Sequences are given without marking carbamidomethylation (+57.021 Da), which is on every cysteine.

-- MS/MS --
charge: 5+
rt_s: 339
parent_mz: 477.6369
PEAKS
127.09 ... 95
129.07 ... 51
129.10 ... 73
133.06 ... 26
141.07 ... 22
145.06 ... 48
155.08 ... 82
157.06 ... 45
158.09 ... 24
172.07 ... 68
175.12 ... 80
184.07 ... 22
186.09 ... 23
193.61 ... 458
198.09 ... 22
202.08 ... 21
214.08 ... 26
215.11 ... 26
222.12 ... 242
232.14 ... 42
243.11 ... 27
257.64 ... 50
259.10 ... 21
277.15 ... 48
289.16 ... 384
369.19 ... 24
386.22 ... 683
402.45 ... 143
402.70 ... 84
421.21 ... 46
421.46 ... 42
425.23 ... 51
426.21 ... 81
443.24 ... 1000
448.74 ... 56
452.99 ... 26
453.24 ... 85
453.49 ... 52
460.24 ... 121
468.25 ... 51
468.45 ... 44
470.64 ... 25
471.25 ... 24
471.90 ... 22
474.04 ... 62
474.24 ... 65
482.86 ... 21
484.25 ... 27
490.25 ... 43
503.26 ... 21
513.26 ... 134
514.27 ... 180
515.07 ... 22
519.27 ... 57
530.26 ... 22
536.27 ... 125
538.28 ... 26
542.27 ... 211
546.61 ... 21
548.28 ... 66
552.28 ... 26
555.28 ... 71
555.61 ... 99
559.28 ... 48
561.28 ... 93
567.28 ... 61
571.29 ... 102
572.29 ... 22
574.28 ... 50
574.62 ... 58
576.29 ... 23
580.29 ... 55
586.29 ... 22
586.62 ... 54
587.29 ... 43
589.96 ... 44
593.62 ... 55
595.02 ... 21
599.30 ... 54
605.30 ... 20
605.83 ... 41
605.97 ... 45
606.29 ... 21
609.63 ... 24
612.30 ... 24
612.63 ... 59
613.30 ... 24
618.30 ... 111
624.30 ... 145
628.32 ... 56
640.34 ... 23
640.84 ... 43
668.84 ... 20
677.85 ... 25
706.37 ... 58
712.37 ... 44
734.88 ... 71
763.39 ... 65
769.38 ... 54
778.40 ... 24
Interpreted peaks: 175.12 = y(1) +R | 232.14 = y(2) +G | 289.16 = y(3) +G | 386.22 = y(4) +P | 193.61 = y(4)^2 | 443.24 = y(5) +G | 222.12 = y(5)^2 | 514.27 = y(6) +A | 257.64 = y(6)^2 | 571.29 = y(7) +G | 628.32 = y(8) +G | 243.11 = b(2) +QN | 605.83 = b(12)^2 | 677.85 = b(14)^2 +SG | 706.37 = b(15)^2 +G | 734.88 = b(16)^2 +G | 490.25 = b(16)^3 | 778.40 = b(17)^2 +S | 519.27 = b(17)^3 | 548.28 = b(18)^3 +S | 567.28 = b(19)^3 +G | 586.29 = b(20)^3 +G | 605.30 = b(21)^3 +G | 624.30 = b(22)^3 +G | 158.09 = y(1)-17 | 369.19 = y(4)-17 | 426.21 = y(5)-17 | 538.28 = b(4)-17 | 425.23 = b(8)-18^2 | 640.34 = b(13)-18^2 | 640.84 = b(13)-17^2 | 668.84 = b(14)-18^2 | 769.38 = b(17)-18^2 | 215.11 = a(2) | 474.04 = precursor-18^5 | 474.24 = precursor-17^5 | 127.09 = internal PG-28 | 129.07 = internal GA | 145.06 = internal GS | 155.08 = internal PG | 172.07 = internal GGG | 184.07 = internal GSG-18 | 186.09 = internal GGA | 202.08 = internal GSG | 259.10 = internal GSGG
What it could be: {"QNRRPGTGGKTGSGGGSSGGGGAGPGGR": 0.99}
PTMs: none; Chemical formula: C91H154N40O36; Error: +1.3 ppm; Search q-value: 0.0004; Organism: Mus musculus; Observed mass: 2383.148 Da

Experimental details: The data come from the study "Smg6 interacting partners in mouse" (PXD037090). Species: Mus musculus. Conditions of this sample: material: testis lysate; treatment: immunoprecipitation with anti-SMG6. Cleaved with trypsin. Recorded with HCD fragmentation (instrument: LTQ Orbitrap Elite).